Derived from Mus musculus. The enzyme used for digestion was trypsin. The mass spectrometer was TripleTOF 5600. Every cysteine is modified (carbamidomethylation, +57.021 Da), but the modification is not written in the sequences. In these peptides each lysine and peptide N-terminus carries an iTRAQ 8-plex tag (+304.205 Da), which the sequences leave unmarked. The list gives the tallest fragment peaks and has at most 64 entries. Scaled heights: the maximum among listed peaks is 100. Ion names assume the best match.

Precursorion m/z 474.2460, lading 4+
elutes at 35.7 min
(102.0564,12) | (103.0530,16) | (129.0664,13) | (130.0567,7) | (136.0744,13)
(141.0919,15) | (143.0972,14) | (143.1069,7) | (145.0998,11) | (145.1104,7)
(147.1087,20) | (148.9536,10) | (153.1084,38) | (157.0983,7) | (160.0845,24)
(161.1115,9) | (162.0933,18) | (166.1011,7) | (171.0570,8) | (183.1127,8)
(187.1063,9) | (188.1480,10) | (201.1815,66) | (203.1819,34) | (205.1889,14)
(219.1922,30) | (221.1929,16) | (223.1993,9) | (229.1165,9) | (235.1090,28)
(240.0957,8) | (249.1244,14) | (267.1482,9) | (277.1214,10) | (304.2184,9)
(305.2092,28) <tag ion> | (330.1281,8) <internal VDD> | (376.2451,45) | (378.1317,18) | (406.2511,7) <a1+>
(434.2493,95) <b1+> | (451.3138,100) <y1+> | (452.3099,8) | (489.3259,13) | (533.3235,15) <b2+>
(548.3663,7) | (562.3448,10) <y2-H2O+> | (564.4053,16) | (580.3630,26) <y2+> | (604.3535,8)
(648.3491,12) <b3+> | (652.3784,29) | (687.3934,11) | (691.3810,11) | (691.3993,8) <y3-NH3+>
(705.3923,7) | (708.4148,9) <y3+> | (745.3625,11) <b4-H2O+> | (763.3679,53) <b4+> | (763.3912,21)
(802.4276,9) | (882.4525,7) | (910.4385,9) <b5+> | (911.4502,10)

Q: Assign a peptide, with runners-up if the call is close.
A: EVDDFFEQEK
Assignment confidence: near certain, 99%
Other candidates: none close

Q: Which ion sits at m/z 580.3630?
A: For m/z 580.3630, the assignment is y2+: the last 2 residues (EK), charge 1+.

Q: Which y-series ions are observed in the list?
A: y1, y2 and y3.